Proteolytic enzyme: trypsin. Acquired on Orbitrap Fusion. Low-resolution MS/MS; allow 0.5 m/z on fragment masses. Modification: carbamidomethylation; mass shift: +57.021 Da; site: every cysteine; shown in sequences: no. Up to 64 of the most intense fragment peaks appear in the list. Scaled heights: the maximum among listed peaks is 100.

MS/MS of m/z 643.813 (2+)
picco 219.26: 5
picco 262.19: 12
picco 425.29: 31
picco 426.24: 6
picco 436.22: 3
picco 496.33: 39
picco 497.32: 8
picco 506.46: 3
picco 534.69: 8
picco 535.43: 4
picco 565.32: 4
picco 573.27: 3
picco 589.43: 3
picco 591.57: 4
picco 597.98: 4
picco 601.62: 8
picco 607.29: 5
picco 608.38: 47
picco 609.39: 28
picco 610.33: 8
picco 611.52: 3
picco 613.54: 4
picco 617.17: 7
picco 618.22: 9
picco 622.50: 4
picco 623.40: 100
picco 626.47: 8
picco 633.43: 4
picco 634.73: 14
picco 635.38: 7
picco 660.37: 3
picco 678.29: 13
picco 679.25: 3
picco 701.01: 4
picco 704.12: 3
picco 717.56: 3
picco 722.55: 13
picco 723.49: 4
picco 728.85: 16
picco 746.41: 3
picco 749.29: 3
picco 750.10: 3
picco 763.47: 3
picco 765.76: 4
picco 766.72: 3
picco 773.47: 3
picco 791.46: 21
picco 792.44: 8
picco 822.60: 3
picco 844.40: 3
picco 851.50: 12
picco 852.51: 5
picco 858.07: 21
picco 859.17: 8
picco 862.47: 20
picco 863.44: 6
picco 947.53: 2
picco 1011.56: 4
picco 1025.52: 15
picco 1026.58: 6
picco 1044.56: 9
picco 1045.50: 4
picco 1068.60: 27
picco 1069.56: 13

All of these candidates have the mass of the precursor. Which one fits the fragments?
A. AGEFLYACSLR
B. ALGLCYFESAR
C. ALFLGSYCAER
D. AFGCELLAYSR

The answer is D.

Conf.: 0.99
Interpreted peaks: 219.26 [b2] | 262.19 [y2] | 425.29 [y3] | 436.22 [b4] | 496.33 [y4] | 497.32 [y4 isotope] | 506.46 [y8++] | 565.32 [b5] | 608.38 [y10++] | 609.39 [y5] | 610.33 [y5 isotope] | 634.73 [precursor-H2O++] | 660.37 [b6-H2O] | 678.29 [b6] | 679.25 [b6 isotope] | 722.55 [y6] | 723.49 [y6 isotope] | 763.47 [a7] | 773.47 [b7-H2O] | 791.46 [b7] | 792.44 [b7 isotope] | 844.40 [b8-H2O] | 851.50 [y7] | 852.51 [y7 isotope] | 862.47 [b8] | 863.44 [b8 isotope] | 1011.56 [y8] | 1025.52 [b9] | 1026.58 [b9 isotope] | 1068.60 [y9] | 1069.56 [y9 isotope]